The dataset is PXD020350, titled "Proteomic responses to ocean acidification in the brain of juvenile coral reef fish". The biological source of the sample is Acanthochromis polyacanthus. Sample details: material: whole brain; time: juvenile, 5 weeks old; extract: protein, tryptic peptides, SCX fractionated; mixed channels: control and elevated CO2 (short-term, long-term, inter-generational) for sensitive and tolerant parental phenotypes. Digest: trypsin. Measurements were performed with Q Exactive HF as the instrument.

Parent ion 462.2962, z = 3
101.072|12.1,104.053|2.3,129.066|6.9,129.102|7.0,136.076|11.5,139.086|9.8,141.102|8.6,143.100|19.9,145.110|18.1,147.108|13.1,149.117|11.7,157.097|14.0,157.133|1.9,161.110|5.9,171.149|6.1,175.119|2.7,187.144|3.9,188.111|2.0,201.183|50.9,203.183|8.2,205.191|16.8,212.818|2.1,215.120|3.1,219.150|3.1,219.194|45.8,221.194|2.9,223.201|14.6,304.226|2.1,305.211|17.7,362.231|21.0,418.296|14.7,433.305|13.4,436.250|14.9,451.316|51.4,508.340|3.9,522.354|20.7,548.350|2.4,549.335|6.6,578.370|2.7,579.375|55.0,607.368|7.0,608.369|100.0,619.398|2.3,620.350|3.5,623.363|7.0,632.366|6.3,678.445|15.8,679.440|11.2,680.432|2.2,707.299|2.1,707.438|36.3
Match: (+304.21)-GVFVVGAK(+304.21) (prob. 99%)
Modifications: an iTRAQ 8-plex tag on the N-terminus and an iTRAQ 8-plex tag on K8
Chemical formula: C51[13C]14H109N15[15N]2O15
Calculated monoisotopic mass: 1383.8699 Da
Explained intensity: 53%
Bond coverage: 6 of 7
Fragment annotation:
101.072  internal-GA-CO
129.066  internal-GA
129.102  internal-VG-CO
157.097  internal-VG
305.211  tag ion
362.231  b1
433.305  a2
451.316  y1
522.354  y2
579.375  y3
608.369  b3
678.445  y4
679.440  a4
707.438  b4